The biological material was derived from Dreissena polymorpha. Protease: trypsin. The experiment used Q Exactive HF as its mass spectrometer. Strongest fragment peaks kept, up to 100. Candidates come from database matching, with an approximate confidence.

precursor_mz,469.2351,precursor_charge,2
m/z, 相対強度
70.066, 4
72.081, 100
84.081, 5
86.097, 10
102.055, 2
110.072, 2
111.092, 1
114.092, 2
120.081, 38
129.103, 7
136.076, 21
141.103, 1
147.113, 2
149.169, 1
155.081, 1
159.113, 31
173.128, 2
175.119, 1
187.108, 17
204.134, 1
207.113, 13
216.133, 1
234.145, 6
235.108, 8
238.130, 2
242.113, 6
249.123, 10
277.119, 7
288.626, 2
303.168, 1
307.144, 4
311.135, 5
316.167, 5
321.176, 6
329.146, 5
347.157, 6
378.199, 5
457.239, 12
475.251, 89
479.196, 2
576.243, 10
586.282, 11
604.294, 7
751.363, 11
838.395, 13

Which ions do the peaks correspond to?
147.113 is y1+ | 234.145 is y2+ | 321.176 is y3+ | 378.199 is y4+ | 475.251 is y5+ | 238.130 is y5++ | 604.294 is y6+ | 751.363 is y7+ | 838.395 is y8+ | 187.108 is b2+ | 129.103 is y1-H2O+ | 216.133 is y2-H2O+ | 303.168 is y3-H2O+ | 457.239 is y5-H2O+ | 586.282 is y6-H2O+ | 316.167 is b3-H2O+ | 159.113 is a2+ | 155.081 is int(PG) | 207.113 is int(SF-CO) | 235.108 is int(SF) | 242.113 is int(PGS) | 249.123 is int(FE-CO) | 277.119 is int(FE) | 329.146 is int(PGSS) | 70.066 is P immonium | 72.081 is V immonium | 84.081 is K-NH3 immonium | 102.055 is E immonium | 120.081 is F immonium

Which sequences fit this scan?
VSFEPGSSK (high)

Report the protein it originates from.
Macroglobulin domain-containing protein (DPMN_128610, A0A9D4JVX0), residues 28 to 36.

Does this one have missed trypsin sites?
None present.

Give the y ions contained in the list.
y1, y2, y3, y4, y5, y6, y7 and y8.

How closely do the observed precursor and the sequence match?
The error is +0.4 ppm relative to the theoretical m/z of 469.2349.